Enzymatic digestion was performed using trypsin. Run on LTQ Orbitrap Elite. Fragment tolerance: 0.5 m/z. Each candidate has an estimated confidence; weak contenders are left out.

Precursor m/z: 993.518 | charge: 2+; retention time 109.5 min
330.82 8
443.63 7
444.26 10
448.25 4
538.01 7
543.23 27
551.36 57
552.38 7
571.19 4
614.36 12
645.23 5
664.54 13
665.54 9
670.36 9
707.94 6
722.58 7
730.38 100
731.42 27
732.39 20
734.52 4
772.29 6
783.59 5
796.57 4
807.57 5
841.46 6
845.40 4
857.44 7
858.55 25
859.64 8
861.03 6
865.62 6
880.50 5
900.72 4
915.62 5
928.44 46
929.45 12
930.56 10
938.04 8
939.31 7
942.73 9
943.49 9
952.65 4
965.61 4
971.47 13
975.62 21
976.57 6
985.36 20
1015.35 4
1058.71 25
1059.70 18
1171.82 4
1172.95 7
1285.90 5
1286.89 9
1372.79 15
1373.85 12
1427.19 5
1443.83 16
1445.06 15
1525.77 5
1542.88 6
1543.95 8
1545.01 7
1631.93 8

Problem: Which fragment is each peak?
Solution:
m/z 448.25: y3+ +C[Carbamidomethyl]LR
m/z 730.38: y6+ +PGQ
m/z 858.55: y7+ +K
m/z 971.47: y8+ +L
m/z 1058.71: y9+ +S
m/z 1171.82: y10+ +L
m/z 1285.90: y11+ +N
m/z 1372.79: y12+ +S
m/z 1443.83: y13+ +A
m/z 722.58: y13++
m/z 1542.88: y14+ +V
m/z 444.26: b4+
m/z 543.23: b5+ +V
m/z 614.36: b6+ +A
m/z 928.44: b9+ +SNL
m/z 841.46: y7-NH3+
m/z 1525.77: y14-NH3+
m/z 985.36: p-NH3++
m/z 731.42: y6+ isotope
m/z 859.64: y7+ isotope
m/z 929.45: b9+ isotope
m/z 1059.70: y9+ isotope
m/z 1373.85: y12+ isotope

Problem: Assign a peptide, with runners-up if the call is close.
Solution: [Acetyl]-AC[Carbamidomethyl]GLVASNLSLKPGQC[Carbamidomethyl]LR [near certain]